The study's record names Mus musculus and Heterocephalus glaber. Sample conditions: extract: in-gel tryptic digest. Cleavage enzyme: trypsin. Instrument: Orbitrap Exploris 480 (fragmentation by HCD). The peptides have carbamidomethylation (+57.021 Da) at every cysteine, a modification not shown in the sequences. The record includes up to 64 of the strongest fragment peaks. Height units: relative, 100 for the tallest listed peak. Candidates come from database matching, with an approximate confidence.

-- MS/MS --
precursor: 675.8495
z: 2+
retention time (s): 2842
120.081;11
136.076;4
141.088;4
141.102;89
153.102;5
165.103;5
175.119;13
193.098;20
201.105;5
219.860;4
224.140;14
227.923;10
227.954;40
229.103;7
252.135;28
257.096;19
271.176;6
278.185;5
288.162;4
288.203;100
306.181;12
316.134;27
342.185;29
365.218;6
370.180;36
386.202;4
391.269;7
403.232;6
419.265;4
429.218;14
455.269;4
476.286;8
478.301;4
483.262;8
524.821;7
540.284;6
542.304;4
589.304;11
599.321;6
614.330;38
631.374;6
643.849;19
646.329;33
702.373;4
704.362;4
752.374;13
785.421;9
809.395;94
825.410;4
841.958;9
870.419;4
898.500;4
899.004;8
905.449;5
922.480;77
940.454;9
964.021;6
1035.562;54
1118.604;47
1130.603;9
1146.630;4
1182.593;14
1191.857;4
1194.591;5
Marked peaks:
y2 288.203
y6 809.395
y7 922.480
b4 429.218
y1 175.119
y5 752.374
y4 589.304
b2 229.103
y2-NH3 271.176
b6 599.321
y3 403.232
a2 201.105
y7-NH3 905.449
b5 542.304
y3-NH3 386.202
Imm-Y 136.076
Top hit: MPVTLGYWDIR [99%]
Elemental formula: C63H95N15O16S
Precursor error: +3.1 ppm
Matched intensity: 34%
Cleavages seen: 8 of 10
Organism: Mus musculus
Neutral mass: 1349.684 Da
Order not shown by the fragments: M1-P2, V3-T4